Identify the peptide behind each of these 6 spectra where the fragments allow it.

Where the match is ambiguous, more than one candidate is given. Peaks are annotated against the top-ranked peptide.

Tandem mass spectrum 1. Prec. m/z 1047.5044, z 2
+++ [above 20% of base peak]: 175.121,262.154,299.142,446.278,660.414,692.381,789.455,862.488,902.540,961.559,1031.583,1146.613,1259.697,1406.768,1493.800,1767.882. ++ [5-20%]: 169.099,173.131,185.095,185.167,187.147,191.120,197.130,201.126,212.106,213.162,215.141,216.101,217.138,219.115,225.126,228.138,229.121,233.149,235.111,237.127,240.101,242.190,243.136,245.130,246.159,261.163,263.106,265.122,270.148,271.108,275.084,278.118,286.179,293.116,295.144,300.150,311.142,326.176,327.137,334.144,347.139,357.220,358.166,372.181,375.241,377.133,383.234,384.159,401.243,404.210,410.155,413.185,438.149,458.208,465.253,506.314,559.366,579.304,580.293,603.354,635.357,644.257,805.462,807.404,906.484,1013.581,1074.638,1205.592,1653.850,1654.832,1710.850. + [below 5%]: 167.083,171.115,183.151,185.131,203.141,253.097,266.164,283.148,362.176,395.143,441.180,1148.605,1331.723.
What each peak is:
m/z 175.121: y1
m/z 262.154: y2
m/z 375.241: y3
m/z 446.278: y4
m/z 559.366: y5
m/z 660.414: y6
m/z 789.455: y7
m/z 902.540: y8
m/z 1031.583: y9
m/z 1146.613: y10
m/z 1259.697: y11
m/z 1406.768: y12
m/z 1493.800: y13
m/z 1710.850: y15
m/z 1767.882: y16
m/z 327.137: b2
m/z 384.159: b3
m/z 441.180: b4
m/z 245.130: y2-NH3
m/z 1013.581: y9-H2O
m/z 299.142: a2
m/z 413.185: a4
m/z 173.131: IS-CO internal
m/z 185.131: LA internal
m/z 187.147: TL-CO internal
m/z 197.130: TL-H2O internal
m/z 201.126: IS internal
m/z 215.141: TL internal
m/z 225.126: EI-H2O internal
m/z 229.121: ID internal
m/z 235.111: SF internal
m/z 243.136: EI internal
m/z 261.163: FI internal
m/z 275.084: GGC(+57.02) internal
m/z 278.118: YGG internal
m/z 286.179: TLA internal
m/z 358.166: IDE internal
m/z 372.181: EIE internal
m/z 377.133: C(+57.02)SF-H2O internal
m/z 395.143: C(+57.02)SF internal
m/z 438.149: YGGC(+57.02) internal
m/z 300.150: a2 iso1
Interpretation: YYGGC(+57.02)SFIDEIETLAISR, 99%
PTMs: carbamidomethylation on C5 | Molecular formula: C93H140N22O31S | Monoisotopic mass: 2092.9776 Da | Precursor mass error: +8.0 ppm | Matched intensity: 62% | Stretches of unproven order: none

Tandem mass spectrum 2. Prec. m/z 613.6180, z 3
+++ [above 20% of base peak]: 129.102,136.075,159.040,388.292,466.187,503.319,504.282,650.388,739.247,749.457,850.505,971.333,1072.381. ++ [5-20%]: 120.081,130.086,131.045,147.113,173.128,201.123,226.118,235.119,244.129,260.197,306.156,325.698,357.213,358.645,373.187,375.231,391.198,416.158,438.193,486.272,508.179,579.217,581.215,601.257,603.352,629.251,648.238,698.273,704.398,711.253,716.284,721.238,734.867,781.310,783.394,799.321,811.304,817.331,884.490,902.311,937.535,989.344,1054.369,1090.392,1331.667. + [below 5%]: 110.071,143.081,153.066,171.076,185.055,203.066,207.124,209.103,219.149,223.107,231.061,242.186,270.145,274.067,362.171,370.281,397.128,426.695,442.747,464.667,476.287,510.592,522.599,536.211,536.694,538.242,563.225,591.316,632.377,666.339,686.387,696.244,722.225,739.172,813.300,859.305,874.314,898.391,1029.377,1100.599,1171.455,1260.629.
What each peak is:
m/z 147.113: y1
m/z 260.197: y2
m/z 388.292: y3
m/z 503.319: y4
m/z 650.388: y5
m/z 325.698: y5 2+
m/z 749.457: y6
m/z 375.231: y6 2+
m/z 850.505: y7
m/z 937.535: y8
m/z 1100.599: y9
m/z 1260.629: y10
m/z 1331.667: y11
m/z 666.339: y11 2+
m/z 734.867: y12 2+
m/z 783.394: y13 2+
m/z 522.599: y13 3+
m/z 129.102: y1-H2O
m/z 130.086: y1-NH3
m/z 242.186: y2-H2O
m/z 370.281: y3-H2O
m/z 632.377: y5-H2O
m/z 781.310: b13-NH3 2+
m/z 306.156: PHA internal
m/z 357.213: DKL internal
m/z 362.171: VFD internal
m/z 391.198: FDK internal
m/z 466.187: PHAC(+57.02) internal
m/z 504.282: FDKL internal
m/z 629.251: PHAC(+57.02)Y internal
m/z 716.284: PHAC(+57.02)YS internal
m/z 110.071: imm(H)
m/z 120.081: imm(F)
m/z 136.075: imm(Y)
Interpretation: (+42.01)-DDPHAC(+57.02)YSTVFDKLK at M+1, 99%
PTMs: acetylation on the N-terminus and carbamidomethylation on C6 | Molecular formula: C81H120N20O27S | Monoisotopic mass: 1836.8353 Da | Matched intensity: 51% | Stretches of unproven order: D1-D2

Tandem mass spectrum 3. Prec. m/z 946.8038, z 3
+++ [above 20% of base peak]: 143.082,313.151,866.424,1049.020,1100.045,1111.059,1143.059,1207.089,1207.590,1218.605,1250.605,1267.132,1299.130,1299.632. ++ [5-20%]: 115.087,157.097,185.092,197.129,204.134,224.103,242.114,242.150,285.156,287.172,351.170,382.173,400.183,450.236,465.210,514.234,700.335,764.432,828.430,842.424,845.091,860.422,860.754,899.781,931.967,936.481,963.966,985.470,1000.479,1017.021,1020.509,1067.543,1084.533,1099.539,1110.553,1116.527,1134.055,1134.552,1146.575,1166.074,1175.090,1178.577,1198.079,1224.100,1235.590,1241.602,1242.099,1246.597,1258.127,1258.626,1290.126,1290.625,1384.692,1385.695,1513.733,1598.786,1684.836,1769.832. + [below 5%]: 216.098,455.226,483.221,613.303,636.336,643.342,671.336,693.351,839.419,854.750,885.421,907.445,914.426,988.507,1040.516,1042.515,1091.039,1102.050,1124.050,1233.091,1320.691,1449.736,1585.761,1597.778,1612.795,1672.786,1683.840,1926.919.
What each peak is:
m/z 204.134: y2
m/z 351.170: y3
m/z 514.234: y4
m/z 613.303: y5
m/z 700.335: y6
m/z 828.430: y7
m/z 1000.479: y9
m/z 1384.692: y12
m/z 1513.733: y13
m/z 1612.795: y14
m/z 1683.840: y15
m/z 842.424: y15 2+
m/z 1926.919: y17
m/z 963.966: y17 2+
m/z 1020.509: y18 2+
m/z 1049.020: y19 2+
m/z 1099.539: y20 2+
m/z 1143.059: y21 2+
m/z 1178.577: y22 2+
m/z 1207.089: y23 2+
m/z 1250.605: y24 2+
m/z 1299.130: y25 2+
m/z 866.424: y25 3+
m/z 143.082: b2
m/z 242.150: b3
m/z 287.172: y3-CH4SO
m/z 450.236: y4-CH4SO
m/z 636.336: y6-CH4SO
m/z 764.432: y7-CH4SO
m/z 936.481: y9-CH4SO
m/z 1320.691: y12-CH4SO
m/z 1449.736: y13-CH4SO
m/z 931.967: y17-CH4SO 2+
m/z 988.507: y18-CH4SO 2+
m/z 1017.021: y19-CH4SO 2+
m/z 1067.543: y20-CH4SO 2+
m/z 1091.039: y20-NH3 2+
m/z 1111.059: y21-CH4SO 2+
m/z 1134.055: y21-H2O 2+
m/z 1134.552: y21-NH3 2+
m/z 1146.575: y22-CH4SO 2+
m/z 1175.090: y23-CH4SO 2+
m/z 1198.079: y23-H2O 2+
m/z 1218.605: y24-CH4SO 2+
m/z 1241.602: y24-H2O 2+
m/z 1242.099: y24-NH3 2+
m/z 1267.132: y25-CH4SO 2+
m/z 1290.126: y25-H2O 2+
m/z 1290.625: y25-NH3 2+
m/z 115.087: a2
m/z 216.098: SGA internal
m/z 224.103: PSG-H2O internal
m/z 242.114: PSG internal
m/z 285.156: GIN internal
m/z 313.151: PSGA internal
m/z 400.183: PSGAS internal
m/z 1100.045: y20 2+ iso1
m/z 1207.590: y23 2+ iso1
m/z 1299.632: y25 2+ iso1
m/z 1385.695: y12 iso1
m/z 1684.836: y15 iso1
Interpretation: AAVPSGASTGINEAVELRDGDKSVYM(+15.99)GK, 99%
PTMs: oxidation on M26 | Molecular formula: C119H196N34O44S | Monoisotopic mass: 2837.3865 Da | Precursor mass error: +1.1 ppm | Matched intensity: 79% | Stretches of unproven order: N12-E13, L17-D19, G20-D21, G27-K28

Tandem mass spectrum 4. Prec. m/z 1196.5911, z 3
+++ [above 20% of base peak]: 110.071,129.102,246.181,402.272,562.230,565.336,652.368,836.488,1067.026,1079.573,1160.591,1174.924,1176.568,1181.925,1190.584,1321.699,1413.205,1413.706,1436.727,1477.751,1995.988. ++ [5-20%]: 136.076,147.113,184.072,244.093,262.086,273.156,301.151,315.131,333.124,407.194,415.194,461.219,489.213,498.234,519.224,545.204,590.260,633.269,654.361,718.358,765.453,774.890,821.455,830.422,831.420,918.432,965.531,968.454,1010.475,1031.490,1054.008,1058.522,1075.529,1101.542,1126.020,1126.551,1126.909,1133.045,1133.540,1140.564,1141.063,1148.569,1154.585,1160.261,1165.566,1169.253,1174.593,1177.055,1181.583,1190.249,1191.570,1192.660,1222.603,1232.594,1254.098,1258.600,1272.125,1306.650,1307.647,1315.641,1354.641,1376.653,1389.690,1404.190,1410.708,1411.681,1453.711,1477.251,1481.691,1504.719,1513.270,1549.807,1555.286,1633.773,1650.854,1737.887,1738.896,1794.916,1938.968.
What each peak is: none
Interpretation: no reliable match

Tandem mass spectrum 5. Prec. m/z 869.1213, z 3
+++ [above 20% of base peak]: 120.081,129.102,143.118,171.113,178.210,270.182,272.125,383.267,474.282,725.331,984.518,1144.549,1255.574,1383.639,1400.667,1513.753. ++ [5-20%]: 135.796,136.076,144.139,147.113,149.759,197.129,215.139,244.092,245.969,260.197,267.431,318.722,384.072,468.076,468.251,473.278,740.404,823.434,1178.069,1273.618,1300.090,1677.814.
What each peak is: none
Interpretation: unidentified

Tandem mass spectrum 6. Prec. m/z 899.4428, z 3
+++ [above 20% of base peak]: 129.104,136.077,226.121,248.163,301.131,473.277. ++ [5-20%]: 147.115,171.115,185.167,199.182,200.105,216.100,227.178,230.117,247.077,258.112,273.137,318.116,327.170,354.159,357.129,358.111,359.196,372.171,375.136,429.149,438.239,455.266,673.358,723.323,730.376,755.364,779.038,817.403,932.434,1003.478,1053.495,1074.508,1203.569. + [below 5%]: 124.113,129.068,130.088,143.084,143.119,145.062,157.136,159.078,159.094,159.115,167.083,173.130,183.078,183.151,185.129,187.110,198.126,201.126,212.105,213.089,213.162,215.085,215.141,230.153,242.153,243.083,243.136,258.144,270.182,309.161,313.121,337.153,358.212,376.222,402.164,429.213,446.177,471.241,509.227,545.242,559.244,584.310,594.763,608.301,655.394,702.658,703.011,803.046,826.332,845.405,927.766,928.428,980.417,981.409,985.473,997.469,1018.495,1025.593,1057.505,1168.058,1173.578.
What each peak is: none
Interpretation: none found

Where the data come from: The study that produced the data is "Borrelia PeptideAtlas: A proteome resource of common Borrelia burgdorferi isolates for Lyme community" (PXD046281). The sample was prepared from Borreliella burgdorferi. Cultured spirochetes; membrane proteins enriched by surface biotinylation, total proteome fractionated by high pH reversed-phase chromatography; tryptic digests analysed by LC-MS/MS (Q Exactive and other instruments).